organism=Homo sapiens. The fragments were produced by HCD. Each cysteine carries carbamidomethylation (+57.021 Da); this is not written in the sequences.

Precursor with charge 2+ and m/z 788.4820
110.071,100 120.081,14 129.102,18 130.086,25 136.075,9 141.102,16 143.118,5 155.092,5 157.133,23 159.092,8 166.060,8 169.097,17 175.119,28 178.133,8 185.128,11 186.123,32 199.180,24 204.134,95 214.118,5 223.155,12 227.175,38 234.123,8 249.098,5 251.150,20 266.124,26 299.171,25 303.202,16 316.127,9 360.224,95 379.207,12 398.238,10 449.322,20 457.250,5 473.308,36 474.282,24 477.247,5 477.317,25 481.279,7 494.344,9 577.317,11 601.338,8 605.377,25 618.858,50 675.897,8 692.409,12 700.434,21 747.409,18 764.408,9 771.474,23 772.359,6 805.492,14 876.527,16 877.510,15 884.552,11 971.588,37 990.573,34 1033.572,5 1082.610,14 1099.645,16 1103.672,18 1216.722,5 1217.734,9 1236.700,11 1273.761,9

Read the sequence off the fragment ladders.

Precursor: m/z 788.4820; charge: 2+; neutral mass: 1574.949 Da.

Start at 19.018 (water plus a proton) and follow the y series from the C-terminus:
y2 204.134: +185.116 = tentatively G + K, order unknown
y3 303.202: +99.068 = V
y4 360.224: +57.022 = G
y5 473.308: +113.084 = L/I
y? 700.434: +227.126 = tentatively A + R, or L/I + N, or Q + V, order unknown
y? 771.474: +71.040 = A
y? 884.552: +113.078 = L/I
y? 971.588: +87.036 = S
y? 1099.645: +128.057 = Q
y? 1236.700: +137.055 = H
The whole peptide (MH+) lies 339.26 above the last y ion, matching an unread stretch

Starting from a proton (1.007), the b series reads from the N-terminus:
b2 227.175: +226.168 = possibly L/I + L/I
b4 477.317: +250.142 = tentatively H + L/I, order unknown
b5 605.377: +128.060 = Q
b6 692.409: +87.032 = S
b7 805.492: +113.083 = L/I
b8 876.527: +71.035 = A
b? 990.573: +114.046 = possibly N, or G + G
b? 1273.761: +283.188 = an unread stretch
From the last b ion up to MH+ less water: 284.19 = tentatively K + R, order unknown

The complement of y 1236.700 lies 113.09 from b 227.175: L/I
The complement of y 473.308 lies 113.08 from b 990.573: L/I

These singly charged ions give only part of the sequence: {226.168}LHQSLA{114.046}LLGV{185.116}. Each L may be isoleucine.

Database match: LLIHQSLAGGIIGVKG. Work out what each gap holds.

The gap of 226.168 is LL, calculated 226.168.
The gap of 114.046 is GG, calculated 114.043.
The gap of 185.116 is KG, calculated 185.116.
Whole peptide: calculated 1574.951 Da, measured 1574.949.

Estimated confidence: very strong
Fragment assignments: 110.07 [H immonium]; 204.13 [y2+]; 360.22 [y4+]; 618.86 [y13++]; 227.18 [b2+]; 971.59 [y11+]; 473.31 [y5+]; 990.57 [b10+]; 186.12 [y2-H2O+]; 266.12 [int(HQ)]; 477.32 [b4+]; 299.17 [int(LAGG)]; 605.38 [b5+]; 199.18 [a2+]; 771.47 [y9+]; 157.13 [int(LA-CO)]; 700.43 [y8+]; 251.15 [int(IH)]; 449.32 [a4+]; 303.20 [y3+]; 876.53 [b8+]; 1099.65 [y12+]; 1082.61 [y12-NH3+]; 805.49 [b7+]; 223.16 [int(IH-CO)]; 692.41 [b6+]; 379.21 [int(IHQ)]; 884.55 [y10+]; 1236.70 [y13+]; 185.13 [int(LA)]; 1273.76 [b13+]